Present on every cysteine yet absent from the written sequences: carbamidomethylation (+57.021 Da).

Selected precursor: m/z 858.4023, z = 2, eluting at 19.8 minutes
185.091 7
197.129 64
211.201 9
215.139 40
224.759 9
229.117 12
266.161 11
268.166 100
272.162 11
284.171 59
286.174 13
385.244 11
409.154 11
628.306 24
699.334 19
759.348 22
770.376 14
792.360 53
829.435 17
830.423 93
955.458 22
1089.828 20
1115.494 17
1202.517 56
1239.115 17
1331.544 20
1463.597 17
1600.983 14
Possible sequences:
- LTAVESCGGAAAGTADHK (prob. 0.99)
Elemental formula: C69H114N22O27S
Monoisotopic mass: 1714.7944 Da
Error: -2.6 ppm
Matched intensity: 63%
Bond coverage: 10 of 17
Order not shown by the fragments: L1-T2, G8-A10, G13-D16, H17-K18
Explained peaks: 197.129 -> b2-H2O | 215.139 -> b2 | 229.117 -> int VE | 266.161 -> y2-H2O | 268.166 -> b3-H2O | 272.162 -> int TAV | 284.171 -> y2 | 286.174 -> b3 | 385.244 -> b4 | 628.306 -> y6 | 699.334 -> y7 | 770.376 -> y8 | 955.458 -> y11 | 1115.494 -> y12 | 1202.517 -> y13 | 1331.544 -> y14

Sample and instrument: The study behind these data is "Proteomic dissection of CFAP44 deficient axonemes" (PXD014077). The sample was sourced from Leishmania mexicana MHOM/GT/2001/U1103. Sample details: strain: MHOM/GT/2001/U1103 Cas9 T7; material: flagellar skeletons (axonemes) of promastigotes; genotype: parental (Cas9 T7); extract: detergent- and salt-insoluble flagellar skeleton fraction. The protease used was trypsin. The peptide ions were fragmented by HCD; the mass spectrometer was Q Exactive.